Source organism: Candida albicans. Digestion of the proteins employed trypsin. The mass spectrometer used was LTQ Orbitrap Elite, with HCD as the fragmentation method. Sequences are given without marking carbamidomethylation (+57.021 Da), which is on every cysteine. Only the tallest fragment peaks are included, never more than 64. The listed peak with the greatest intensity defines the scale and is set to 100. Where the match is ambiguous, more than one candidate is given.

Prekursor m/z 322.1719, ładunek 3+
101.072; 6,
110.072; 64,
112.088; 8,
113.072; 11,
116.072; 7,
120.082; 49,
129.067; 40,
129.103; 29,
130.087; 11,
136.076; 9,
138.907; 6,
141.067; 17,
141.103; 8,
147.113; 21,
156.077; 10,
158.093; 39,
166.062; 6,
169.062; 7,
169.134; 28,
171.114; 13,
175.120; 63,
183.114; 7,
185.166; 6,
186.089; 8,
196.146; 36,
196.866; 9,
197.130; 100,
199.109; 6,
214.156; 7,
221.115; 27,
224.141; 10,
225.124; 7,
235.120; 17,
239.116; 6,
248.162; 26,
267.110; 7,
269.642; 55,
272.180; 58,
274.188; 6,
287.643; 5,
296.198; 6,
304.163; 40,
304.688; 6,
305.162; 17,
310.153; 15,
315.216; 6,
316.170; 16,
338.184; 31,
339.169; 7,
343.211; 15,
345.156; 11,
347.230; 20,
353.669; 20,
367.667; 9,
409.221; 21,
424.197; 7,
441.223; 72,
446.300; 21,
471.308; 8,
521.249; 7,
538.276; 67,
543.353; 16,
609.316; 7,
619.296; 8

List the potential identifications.
QINAPHER
Confidence: almost certain
Also possible: none

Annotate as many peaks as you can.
{"a1": 101.07, "immonium H": 110.07, "immonium R-17": 112.09, "y1-17": 158.09, "y1": 175.12, "internal NA": 186.09, "a2": 214.16, "y3^2": 221.12, "b2-18": 224.14, "b2-17": 225.12, "internal PH": 235.12, "internal HE-28": 239.12, "internal HE": 267.11, "y4^2": 269.64, "y2": 304.16, "y5^2": 305.16, "p-18^3": 316.17, "b3-18": 338.18, "b3-17": 339.17, "y6-17^2": 353.67, "b4-18": 409.22, "y3-17": 424.20, "y3": 441.22, "y4-17": 521.25, "y4": 538.28, "y5": 609.32}

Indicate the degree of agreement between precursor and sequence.
The calculated m/z is 322.1702, so the error is +5.4 ppm.